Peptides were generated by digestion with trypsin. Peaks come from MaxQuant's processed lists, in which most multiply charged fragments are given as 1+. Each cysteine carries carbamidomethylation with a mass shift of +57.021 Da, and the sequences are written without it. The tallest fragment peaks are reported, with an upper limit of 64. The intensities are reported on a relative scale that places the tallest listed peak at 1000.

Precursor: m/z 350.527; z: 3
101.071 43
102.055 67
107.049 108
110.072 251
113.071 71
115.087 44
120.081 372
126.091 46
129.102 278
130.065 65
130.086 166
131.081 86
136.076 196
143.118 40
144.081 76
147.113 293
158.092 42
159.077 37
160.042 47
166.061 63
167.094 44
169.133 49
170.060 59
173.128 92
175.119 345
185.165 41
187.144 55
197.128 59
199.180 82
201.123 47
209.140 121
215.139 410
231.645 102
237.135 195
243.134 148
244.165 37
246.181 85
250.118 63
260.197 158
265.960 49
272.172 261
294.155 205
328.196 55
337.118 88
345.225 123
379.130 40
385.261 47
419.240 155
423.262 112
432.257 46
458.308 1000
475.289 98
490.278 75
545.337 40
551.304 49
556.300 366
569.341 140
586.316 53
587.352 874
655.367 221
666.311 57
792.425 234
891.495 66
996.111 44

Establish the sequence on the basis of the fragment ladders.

Given a precursor m/z of 350.527 and a charge of 3+, the neutral mass equals 1048.559 Da.

y ions read from the C-terminal end; the starting point is water plus a proton (19.018):
y1 175.119: +156.101 = R
y2 272.172: +97.053 = P
y3 419.240: +147.068 = F
y4 556.300: +137.060 = H
y5 655.367: +99.067 = V
y6 792.425: +137.058 = H
y7 891.495: +99.070 = V
The gap from the last y ion to the whole peptide (MH+) is 158.07, which corresponds to a gap consistent with A + S, or G + T

That gives [gap 158.07]VHVHFPR; these steps do not settle the rest.

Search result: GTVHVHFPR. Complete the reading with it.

158.07 Da is GT, whose residues add up to 158.069.
The peptide's calculated mass is 1048.557 Da.

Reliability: confident, 99%
Peak identities: 120.08 is immonium F, 556.30 is y4, 175.12 is y1, 272.17 is y2, 110.07 is immonium H, 792.43 is y6, 655.37 is y5, 419.24 is y3, 131.08 is a2, 891.50 is y7, 158.09 is y1-NH3, 159.08 is b2